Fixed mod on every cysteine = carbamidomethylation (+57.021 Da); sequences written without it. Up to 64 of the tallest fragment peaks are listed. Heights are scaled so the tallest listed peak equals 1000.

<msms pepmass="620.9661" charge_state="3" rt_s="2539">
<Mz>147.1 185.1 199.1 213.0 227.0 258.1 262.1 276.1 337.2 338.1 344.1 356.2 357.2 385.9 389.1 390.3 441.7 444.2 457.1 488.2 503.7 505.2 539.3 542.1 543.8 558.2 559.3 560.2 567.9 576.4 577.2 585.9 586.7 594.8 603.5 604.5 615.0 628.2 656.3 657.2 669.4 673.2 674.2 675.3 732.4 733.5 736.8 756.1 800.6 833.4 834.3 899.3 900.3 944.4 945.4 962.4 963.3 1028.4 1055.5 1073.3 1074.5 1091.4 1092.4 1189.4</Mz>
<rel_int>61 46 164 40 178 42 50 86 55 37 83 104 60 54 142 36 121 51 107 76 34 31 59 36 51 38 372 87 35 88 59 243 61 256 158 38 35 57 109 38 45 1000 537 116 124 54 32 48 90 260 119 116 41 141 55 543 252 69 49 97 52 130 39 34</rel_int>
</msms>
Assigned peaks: 147.1 -> y1 +K | 276.1 -> y2 +E | 389.1 -> y3 +L | 488.2 -> y4 +V | 732.4 -> y6 +ED | 833.4 -> y7 +T | 962.4 -> y8 +E | 1091.4 -> y9 +E | 594.8 -> y10 2+ +P | 357.2 -> b3 +RVT | 444.2 -> b4 +S | 559.3 -> b5 +D | 673.2 -> b6 +N | 337.2 -> b6 2+ | 899.3 -> b8 +PE | 1028.4 -> b9 +E | 736.8 -> b13 2+ | 258.1 -> y2-H2O | 944.4 -> y8-H2O | 585.9 -> y10-H2O 2+ | 542.1 -> b5-NH3 | 656.3 -> b6-NH3 | 441.7 -> b8-NH3 2+ or b8-H2O 2+ | 390.3 -> y3 iso1 | 560.2 -> b5 iso1 | 657.2 -> b6-NH3 iso1 | 674.2 -> b6 iso1 | 733.5 -> y6 iso1 | 834.3 -> y7 iso1 | 900.3 -> b8 iso1 | 945.4 -> y8-H2O iso1 | 963.3 -> y8 iso1 | 1092.4 -> y9 iso1
Candidate: RVTSDNPEETEDVLEK
Assignment confidence: confident
Not ruled out: -
PTMs: none; Intensity explained: 72%; Cleavages seen: 12 of 15; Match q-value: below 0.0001; Taxon: Filifactor alocis; Stretches of unproven order: R1-T3, E11-D12

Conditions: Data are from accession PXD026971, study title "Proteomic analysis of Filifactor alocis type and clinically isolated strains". This sample is of Filifactor alocis origin. Recorded for this sample: material: cells; medium: fastidious anaerobe agar; time: 3 days; extract: tryptic digest (PreOmics iST). Peptides were produced with trypsin as the protease. The peptide ions were fragmented by HCD; the mass spectrometer was Orbitrap Fusion. Low-resolution MS/MS; allow 0.5 m/z on fragment masses.